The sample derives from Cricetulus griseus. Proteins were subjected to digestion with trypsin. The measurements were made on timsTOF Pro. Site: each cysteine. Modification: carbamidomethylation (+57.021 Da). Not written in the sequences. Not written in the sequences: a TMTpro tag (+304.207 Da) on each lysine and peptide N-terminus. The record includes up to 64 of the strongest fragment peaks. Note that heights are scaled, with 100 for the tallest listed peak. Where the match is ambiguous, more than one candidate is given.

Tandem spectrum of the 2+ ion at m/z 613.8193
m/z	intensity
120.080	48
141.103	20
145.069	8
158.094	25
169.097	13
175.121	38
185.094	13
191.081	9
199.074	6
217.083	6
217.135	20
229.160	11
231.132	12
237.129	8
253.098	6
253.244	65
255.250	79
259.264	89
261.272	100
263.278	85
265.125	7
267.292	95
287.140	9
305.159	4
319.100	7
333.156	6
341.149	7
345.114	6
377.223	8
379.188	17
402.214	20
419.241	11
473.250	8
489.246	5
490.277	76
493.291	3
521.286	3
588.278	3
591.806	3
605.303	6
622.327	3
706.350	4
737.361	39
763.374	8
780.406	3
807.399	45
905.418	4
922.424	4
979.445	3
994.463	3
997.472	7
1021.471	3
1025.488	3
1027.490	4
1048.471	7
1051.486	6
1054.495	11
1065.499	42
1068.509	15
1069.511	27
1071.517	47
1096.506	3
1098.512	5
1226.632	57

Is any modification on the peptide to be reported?
No, none.

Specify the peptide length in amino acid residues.
Its length is 8 residues.

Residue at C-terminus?
Arginine, written R.

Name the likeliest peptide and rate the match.
DTTDAPFR
Probability: 0.99

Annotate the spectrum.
{"120.080": "imm F", "158.094": "y1-17", "175.121": "y1", "237.129": "y4-17^2", "305.159": "y2-17", "402.214": "y3-17", "419.241": "y3", "473.250": "y4-17", "490.277": "y4", "493.291": "a2", "521.286": "b2", "588.278": "y5-17", "605.303": "y5", "706.350": "y6", "737.361": "b4", "807.399": "y7", "1226.632": "p"}